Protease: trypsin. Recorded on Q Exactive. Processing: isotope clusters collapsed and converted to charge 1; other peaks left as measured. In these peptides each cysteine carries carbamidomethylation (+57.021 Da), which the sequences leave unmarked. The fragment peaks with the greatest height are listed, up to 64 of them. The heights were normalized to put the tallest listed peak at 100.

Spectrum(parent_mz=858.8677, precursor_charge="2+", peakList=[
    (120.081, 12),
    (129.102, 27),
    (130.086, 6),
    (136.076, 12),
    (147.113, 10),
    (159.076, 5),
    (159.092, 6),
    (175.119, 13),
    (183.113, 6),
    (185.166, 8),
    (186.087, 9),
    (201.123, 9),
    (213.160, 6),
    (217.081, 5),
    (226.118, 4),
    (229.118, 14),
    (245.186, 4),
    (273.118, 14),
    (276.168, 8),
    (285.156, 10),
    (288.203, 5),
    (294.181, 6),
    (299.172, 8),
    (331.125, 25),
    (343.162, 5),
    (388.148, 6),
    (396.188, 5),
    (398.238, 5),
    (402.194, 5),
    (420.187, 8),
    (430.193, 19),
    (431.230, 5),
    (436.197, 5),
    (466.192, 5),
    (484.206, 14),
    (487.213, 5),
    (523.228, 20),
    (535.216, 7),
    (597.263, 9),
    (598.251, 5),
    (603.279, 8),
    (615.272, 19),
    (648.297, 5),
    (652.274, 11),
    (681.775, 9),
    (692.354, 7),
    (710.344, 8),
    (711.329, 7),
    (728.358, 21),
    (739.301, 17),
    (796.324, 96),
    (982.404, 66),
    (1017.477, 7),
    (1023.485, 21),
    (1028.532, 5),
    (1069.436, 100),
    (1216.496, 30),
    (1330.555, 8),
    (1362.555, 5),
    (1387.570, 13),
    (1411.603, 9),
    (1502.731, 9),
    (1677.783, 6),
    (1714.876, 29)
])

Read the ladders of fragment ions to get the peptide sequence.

Precursor m/z 858.8677 at 2+ works out to 1715.721 Da neutral mass.

Start at 19.018 (water plus a proton) and follow the y series from the C-terminus:
y1 175.119: +156.101 = R
y2 276.168: +101.049 = T
y3 436.197: +160.029 = C(+57.02)
y4 523.228: +87.031 = S
y5 652.274: +129.046 = E
y6 739.301: +87.027 = S
y7 796.324: +57.023 = G
y8 982.404: +186.080 = W
y9 1069.436: +87.032 = S
y10 1216.496: +147.060 = F
y11 1330.555: +114.059 = N
y12 1387.570: +57.015 = G
Step from the last y ion to MH+: 329.16 = a stretch of undetermined residues

Start at 1.007 (a proton) and follow the b series from the N-terminus:
b2 229.118: +228.111 = a gap, perhaps D + L/I, or E + V, or M + P
b 648.297: +419.179 = a stretch of undetermined residues

From b 229.118, y 1387.570 and the neutral mass: 101.05 = T

Result: [228.111 Da]TGNFSWGSESCTR, incomplete where a mass is shown.

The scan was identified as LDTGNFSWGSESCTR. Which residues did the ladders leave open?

Gap 228.111 -> LD (228.111)
The whole peptide comes to 1715.721 Da, against 1715.721 measured.

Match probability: 99%
Interpreted peaks: 120.081 -> immonium F, 159.076 -> internal TG, 159.092 -> immonium W, 175.119 -> y1, 201.123 -> a2, 217.081 -> internal DT, 229.118 -> b2, 273.118 -> internal TGN, 276.168 -> y2, 388.148 -> internal DTGN, 420.187 -> internal TGNF, 436.197 -> y3, 484.206 -> b5-17, 523.228 -> y4, 535.216 -> y9^2+, 648.297 -> b6, 652.274 -> y5, 739.301 -> y6, 796.324 -> y7, 982.404 -> y8, 1069.436 -> y9, 1216.496 -> y10, 1330.555 -> y11, 1387.570 -> y12